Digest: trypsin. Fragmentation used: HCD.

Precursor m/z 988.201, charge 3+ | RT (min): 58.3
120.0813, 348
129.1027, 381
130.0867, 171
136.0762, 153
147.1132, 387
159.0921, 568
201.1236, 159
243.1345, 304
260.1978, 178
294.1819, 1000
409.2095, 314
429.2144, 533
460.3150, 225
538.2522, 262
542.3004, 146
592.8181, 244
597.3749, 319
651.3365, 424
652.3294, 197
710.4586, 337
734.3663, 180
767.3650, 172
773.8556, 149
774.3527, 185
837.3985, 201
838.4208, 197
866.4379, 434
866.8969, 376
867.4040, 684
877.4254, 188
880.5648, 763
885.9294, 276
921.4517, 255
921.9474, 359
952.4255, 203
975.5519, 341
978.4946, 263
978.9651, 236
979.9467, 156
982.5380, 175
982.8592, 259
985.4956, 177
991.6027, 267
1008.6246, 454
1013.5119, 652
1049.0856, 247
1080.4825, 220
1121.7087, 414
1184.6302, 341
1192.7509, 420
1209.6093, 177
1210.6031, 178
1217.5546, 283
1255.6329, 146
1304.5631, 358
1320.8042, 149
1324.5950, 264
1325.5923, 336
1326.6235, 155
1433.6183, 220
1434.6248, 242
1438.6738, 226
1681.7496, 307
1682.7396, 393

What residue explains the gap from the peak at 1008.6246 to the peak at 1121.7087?
Here the gap is 113.0841, a match for leucine or isoleucine (L/I) with its residue mass of 113.0841.

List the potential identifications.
{"IADSKDHVFPVNDGFQALQGIIHSILK": "secure, 99%"}

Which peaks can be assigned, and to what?
ion	m/z
y_1	147.1132
y_2	260.1978
y_4	460.3150
y_5	597.3749
y_6	710.4586
y_8	880.5648
y_9	1008.6246
y_10	1121.7087
y_11	1192.7509
y_12	1320.8042
y_18^2	975.5519
y_19^2	1049.0856
b_7	767.3650
b_8	866.4379
b_9	1013.5119
b_16^2	885.9294
b_17^2	921.4517
y_1-H2O	129.1027
y_1-NH3	130.0867
y_9-NH3	991.6027
imm F	120.0813
b_17^2 M+1	921.9474

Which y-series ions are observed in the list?
y1, y2, y4, y5, y6, y8, y9, y10, y11, y12, y18 and y19.

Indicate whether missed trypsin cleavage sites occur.
Yes; the enzyme missed 1, after K5.